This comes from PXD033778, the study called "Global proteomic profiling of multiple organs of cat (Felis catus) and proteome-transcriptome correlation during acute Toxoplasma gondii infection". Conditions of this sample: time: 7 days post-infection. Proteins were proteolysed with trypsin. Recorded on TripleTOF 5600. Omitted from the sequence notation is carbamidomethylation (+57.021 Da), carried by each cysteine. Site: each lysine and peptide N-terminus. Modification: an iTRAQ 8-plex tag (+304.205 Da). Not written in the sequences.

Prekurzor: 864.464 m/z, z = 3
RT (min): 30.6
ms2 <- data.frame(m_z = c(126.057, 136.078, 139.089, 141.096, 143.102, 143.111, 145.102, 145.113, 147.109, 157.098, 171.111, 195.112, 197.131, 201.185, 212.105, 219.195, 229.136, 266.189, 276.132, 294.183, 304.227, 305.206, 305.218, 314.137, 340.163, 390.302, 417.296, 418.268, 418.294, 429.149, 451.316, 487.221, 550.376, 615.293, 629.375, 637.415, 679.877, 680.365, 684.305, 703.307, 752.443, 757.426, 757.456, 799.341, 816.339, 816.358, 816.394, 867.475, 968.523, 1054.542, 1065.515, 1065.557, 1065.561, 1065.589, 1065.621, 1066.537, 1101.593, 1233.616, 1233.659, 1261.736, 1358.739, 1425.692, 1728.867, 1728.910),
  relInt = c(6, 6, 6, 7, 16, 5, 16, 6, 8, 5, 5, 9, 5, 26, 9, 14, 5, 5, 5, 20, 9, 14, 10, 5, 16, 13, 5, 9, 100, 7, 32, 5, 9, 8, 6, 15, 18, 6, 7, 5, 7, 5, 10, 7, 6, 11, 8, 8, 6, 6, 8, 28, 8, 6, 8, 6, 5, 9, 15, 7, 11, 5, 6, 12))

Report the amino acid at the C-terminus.
Lysine [K].

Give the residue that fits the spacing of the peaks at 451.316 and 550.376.
For a gap of 99.060, the match is valine (V), with residue mass 99.068.

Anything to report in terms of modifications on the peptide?
No, none to report.

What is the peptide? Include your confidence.
IPNQFQSNPPVPTDDSVK
Conf.: 0.99

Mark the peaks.
b1+ = 418.29, y1+ = 451.32, y10++ = 679.88, int. PNQ = 340.16, y3+ = 637.42, b8+ = 1233.66, a1+ = 390.30, y10+ = 1358.74, b4+ = 757.46, y2+ = 550.38, y7+ = 1065.56, y5+ = 867.48, y4+ = 752.44, y6+ = 968.52, b7-H2O+ = 1101.59

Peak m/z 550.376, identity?
That peak, m/z 550.376, is y2+: the last 2 residues (VK), charge 1+.

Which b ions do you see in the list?
b1, b4 and b8.